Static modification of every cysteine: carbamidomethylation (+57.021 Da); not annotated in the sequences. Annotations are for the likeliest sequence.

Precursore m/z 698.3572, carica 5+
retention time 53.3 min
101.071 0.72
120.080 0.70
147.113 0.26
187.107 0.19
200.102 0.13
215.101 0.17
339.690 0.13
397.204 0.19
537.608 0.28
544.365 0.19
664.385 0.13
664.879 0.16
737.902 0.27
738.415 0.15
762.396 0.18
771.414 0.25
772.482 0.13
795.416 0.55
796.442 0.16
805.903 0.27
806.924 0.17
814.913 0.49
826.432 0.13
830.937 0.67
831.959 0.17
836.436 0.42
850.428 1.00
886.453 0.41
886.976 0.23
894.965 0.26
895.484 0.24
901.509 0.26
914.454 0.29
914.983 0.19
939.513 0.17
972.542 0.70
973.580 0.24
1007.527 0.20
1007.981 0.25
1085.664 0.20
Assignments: 850.428 b(16)²⁺, 101.071 Imm-Q, 120.080 Imm-F, 972.542 y(8), 830.937 y(14)²⁺, 795.416 y(13)²⁺, 814.913 b(15)²⁺, 886.453 y(15)-NH3²⁺, 914.454 b(17)²⁺, 737.902 y(12)²⁺, 805.903 b(15)-H2O²⁺, 901.509 y(7), 147.113 y(1), 894.965 y(15)²⁺, 544.365 y(4), 397.204 b(7)²⁺, 762.396 b(14)-H2O²⁺, 339.690 b(6)²⁺, 772.482 y(6), 826.432 y(22)³⁺, 200.102 internal-AQ
Best candidate: ALREAHDAFRSSLSSAQADFNQLAELDRQIK
Estimated confidence: good
PTMs: none
Calculated monoisotopic mass: 3486.7604 Da
Error: -3.1 ppm
Backbone bonds with an ion: 13 of 30
Taxon: Homo sapiens
Neutral mass: 3486.750 Da
Stretches of unproven order: A1-H6, A8-F9, R10-S15, F20-L23, L26-D27, R28-I30

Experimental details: The material is from Homo sapiens. For digestion, trypsin was used. Which fragmentation method? HCD.